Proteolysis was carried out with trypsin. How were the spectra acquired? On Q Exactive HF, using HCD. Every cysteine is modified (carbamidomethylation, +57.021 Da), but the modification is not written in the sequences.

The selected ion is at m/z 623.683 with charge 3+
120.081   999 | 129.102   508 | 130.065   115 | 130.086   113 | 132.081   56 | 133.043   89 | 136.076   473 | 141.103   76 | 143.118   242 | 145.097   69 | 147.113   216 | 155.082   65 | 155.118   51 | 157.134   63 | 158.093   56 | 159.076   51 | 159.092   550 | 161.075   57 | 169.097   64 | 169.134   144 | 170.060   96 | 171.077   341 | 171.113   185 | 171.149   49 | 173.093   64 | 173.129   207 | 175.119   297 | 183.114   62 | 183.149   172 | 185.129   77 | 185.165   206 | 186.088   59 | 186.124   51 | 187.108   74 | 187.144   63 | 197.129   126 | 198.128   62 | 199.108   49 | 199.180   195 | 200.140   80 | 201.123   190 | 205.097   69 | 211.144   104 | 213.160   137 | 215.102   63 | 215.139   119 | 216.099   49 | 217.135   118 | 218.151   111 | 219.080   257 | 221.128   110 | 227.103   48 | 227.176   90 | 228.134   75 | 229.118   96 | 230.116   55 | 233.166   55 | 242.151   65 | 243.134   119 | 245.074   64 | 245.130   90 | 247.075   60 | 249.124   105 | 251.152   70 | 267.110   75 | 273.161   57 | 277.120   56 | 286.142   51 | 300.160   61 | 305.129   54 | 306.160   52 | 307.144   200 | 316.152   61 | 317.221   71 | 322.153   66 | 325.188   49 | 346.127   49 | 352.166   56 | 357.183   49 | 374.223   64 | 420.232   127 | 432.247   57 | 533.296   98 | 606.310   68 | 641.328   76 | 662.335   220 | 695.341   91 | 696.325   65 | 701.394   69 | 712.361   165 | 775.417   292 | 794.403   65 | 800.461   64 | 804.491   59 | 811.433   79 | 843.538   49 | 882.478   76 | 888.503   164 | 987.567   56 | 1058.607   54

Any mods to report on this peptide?
No, none to report.

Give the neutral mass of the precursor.
It is 1868.027 Da, since (m/z − 1.00728) × 3 gives that value.

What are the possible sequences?
VADQLNAVAVLIETDVAK
Estimated probability: 99%

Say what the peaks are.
{"129.102": "y1-H2O", "130.086": "y1-NH3", "143.118": "a2", "147.113": "y1", "171.113": "b2", "200.140": "y2-H2O", "201.123": "y2-NH3", "218.151": "y2", "242.151": "internal AVA", "286.142": "b3", "316.152": "internal TDV", "317.221": "y3", "346.127": "internal ETD", "432.247": "y4", "533.296": "y5", "641.328": "b6", "662.335": "y6", "695.341": "b7-NH3", "712.361": "b7", "775.417": "y7", "794.403": "b8-NH3", "811.433": "b8", "882.478": "b9", "888.503": "y8", "987.567": "y9", "1058.607": "y10"}

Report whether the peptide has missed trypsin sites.
None.